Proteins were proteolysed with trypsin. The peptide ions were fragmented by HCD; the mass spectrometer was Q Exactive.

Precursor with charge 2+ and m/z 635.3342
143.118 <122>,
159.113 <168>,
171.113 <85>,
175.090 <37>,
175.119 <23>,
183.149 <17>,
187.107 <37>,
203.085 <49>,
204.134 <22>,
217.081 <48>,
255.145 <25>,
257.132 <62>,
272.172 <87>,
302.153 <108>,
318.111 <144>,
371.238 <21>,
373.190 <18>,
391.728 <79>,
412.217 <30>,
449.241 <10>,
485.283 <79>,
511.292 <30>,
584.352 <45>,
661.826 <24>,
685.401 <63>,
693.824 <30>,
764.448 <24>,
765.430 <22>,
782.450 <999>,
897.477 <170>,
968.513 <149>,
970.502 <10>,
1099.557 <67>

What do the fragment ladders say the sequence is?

The neutral mass is 1268.654 Da for the 2+ precursor at m/z 635.3342.

Beginning at water plus a proton (19.018), read the y ions from the C-terminus:
y1 175.119: +156.101 = R
y2 272.172: +97.053 = P
y3 371.238: +99.066 = V
y4 485.283: +114.045 = N
y5 584.352: +99.069 = V
y6 685.401: +101.049 = T
y7 782.450: +97.049 = P
y8 897.477: +115.027 = D
y9 968.513: +71.036 = A
y10 1099.557: +131.044 = M
From the final y ion to the full peptide (MH+): 170.10 = a gap that may be A + V, or G + L/I (this step gives no order)

We read the b series from the N-terminus, starting from a proton (1.007):
b2 171.113: +170.106 = a gap that may be A + V, or G + L/I (this step gives no order)
b3 302.153: +131.040 = M
b4 373.190: +71.037 = A

Putting the steps together: <170.106>MADPTVNVPR. This is not a full sequence.

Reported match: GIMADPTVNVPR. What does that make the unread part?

GI accounts for the 170.106 gap (calc. 170.106).
Peptide mass: 1268.655 Da (calculated).

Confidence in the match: high, 99%
Ion assignments: a2 143.118; b2 171.113; internal-MA-CO 175.090; y1 175.119; internal-MA 203.085; y2-NH3 255.145; y2 272.172; b3 302.153; internal-MAD 318.111; y3 371.238; b4 373.190; y7++ 391.728; internal-PTVN 412.217; y8++ 449.241; y4 485.283; y5 584.352; y6 685.401; y7-H2O 764.448; y7-NH3 765.430; y7 782.450; y8 897.477; y9 968.513; y10 1099.557